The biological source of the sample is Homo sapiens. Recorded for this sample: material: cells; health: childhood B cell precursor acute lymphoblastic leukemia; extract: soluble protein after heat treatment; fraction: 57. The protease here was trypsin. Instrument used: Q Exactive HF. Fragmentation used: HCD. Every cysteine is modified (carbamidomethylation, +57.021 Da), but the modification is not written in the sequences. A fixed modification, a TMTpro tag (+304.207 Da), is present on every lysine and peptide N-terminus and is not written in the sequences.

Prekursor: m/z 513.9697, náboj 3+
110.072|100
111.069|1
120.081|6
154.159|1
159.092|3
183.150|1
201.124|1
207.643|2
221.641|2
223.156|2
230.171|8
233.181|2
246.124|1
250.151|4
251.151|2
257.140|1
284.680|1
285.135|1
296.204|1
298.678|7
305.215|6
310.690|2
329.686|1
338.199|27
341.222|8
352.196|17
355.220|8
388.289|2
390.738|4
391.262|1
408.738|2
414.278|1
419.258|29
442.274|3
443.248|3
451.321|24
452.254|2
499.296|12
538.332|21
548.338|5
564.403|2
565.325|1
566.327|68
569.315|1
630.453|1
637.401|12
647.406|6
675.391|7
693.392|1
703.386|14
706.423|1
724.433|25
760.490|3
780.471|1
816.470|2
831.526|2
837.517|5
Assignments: 110.072 [imm H], 120.081 [imm F], 159.092 [imm W], 201.124 [int IS], 223.156 [int HI-CO], 251.151 [int HI], 257.140 [int FH-CO], 285.135 [int FH], 305.215 [tag ion], 310.690 [y2-NH3++], 352.196 [b3++], 391.262 [a1+], 408.738 [b4++], 419.258 [b1+], 443.248 [b5-H2O++], 451.321 [y1+], 452.254 [b5++], 538.332 [a2+], 566.327 [b2+], 637.401 [y2+], 675.391 [a3+], 703.386 [b3+], 706.423 [y3-H2O+], 724.433 [y3+], 816.470 [b4+], 837.517 [y4+]
Putative peptide: NFHISWK
Conf.: 99%
PTMs: only the fixed ones; Elemental formula: C61[13C]14H112N14[15N]4O16; Calculated monoisotopic mass: 1538.8855 Da; Bonds covered: 6 of 6; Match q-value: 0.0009; Neutral mass: 1538.887 Da; Termini: one end was not made by the enzyme; Order not fixed by the main ion series: none